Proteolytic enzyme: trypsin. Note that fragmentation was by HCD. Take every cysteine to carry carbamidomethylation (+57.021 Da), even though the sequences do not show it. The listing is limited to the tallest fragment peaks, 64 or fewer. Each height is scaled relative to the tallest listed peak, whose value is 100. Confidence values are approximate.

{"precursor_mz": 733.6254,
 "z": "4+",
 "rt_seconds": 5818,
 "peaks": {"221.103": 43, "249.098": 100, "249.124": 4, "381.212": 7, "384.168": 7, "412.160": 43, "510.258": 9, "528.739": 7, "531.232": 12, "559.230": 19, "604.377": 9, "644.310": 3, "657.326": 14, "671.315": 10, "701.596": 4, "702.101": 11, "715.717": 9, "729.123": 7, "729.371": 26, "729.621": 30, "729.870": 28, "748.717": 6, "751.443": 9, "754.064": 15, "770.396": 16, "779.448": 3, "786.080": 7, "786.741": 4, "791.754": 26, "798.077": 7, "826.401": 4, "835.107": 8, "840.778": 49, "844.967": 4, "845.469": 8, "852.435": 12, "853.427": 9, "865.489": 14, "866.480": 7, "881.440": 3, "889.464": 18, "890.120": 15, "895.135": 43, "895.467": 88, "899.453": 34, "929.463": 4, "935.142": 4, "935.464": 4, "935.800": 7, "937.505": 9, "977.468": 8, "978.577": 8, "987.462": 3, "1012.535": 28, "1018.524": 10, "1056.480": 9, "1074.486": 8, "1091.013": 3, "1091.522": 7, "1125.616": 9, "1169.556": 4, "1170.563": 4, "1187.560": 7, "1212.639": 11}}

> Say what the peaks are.
604.377 y5; 751.443 y6 +F; 865.489 y7 +N; 978.577 y8 +L; 779.448 y12²⁺; 844.967 y13²⁺ +M; 937.505 y15²⁺ +GQ; 715.717 y17³⁺ +RD; 754.064 y18³⁺ +D; 791.754 y19³⁺ +I; 840.778 y20³⁺ +F; 895.135 y21³⁺ +Y; 249.098 b2 +[Gln->pyro-Glu]-QH; 412.160 b3 +Y; 559.230 b4 +F; 977.468 b15²⁺; 1091.013 b17²⁺ +LN; 221.103 a2; 384.168 a3; 531.232 a4; 729.123 precursor-H2O⁴⁺; 729.371 precursor-NH3⁴⁺; 729.621 precursor-NH3⁴⁺ M+1; 729.870 precursor-NH3⁴⁺ M+2; 895.467 y21³⁺ M+1; 1091.522 b17²⁺ M+1

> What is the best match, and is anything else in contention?
[Gln->pyro-Glu]-QHYFIDRDGQMFRYILNFLRTSK - 99%